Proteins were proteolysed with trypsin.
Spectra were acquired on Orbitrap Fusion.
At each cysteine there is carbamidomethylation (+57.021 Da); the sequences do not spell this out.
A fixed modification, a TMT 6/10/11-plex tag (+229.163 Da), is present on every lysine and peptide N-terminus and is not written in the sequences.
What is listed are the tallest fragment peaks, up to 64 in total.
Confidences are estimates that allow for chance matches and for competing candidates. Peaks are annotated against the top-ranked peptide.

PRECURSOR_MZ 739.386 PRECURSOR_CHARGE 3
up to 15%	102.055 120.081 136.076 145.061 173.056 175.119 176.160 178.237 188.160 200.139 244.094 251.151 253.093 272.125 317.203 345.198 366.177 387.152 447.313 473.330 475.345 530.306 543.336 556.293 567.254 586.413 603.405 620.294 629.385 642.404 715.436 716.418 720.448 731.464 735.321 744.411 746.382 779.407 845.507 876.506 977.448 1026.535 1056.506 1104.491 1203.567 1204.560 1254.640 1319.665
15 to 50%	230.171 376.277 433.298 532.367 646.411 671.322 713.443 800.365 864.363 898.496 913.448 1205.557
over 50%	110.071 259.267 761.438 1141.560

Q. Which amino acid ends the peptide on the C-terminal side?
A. Lysine [K].

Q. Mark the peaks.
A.
102.055,imm E
110.071,imm H
230.171,tag ion
244.094,QD internal
251.151,LH internal
253.093,HD internal
317.203,a1
345.198,b1
366.177,DLH internal
376.277,y1
433.298,y2
532.367,y3
556.293,b3-CH4SO
620.294,b3
629.385,y4-NH3
646.411,y4
671.322,b4-CH4SO
735.321,b4
744.411,y5-NH3
761.438,y5
800.365,b5-CH4SO
864.363,b5
898.496,y6
913.448,b6-CH4SO
977.448,b6
1026.535,b7-CH4SO
1141.560,b8-CH4SO
1205.557,b8
1254.640,b9-CH4SO

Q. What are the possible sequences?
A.
  DM[+15.9949]QDELLDLHDNVGK	0.90

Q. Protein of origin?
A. Glycine betaine transport ATP-binding protein OpuAA (opuAA, P46920), residues 207 to 221.

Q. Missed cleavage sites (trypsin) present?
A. No site was missed.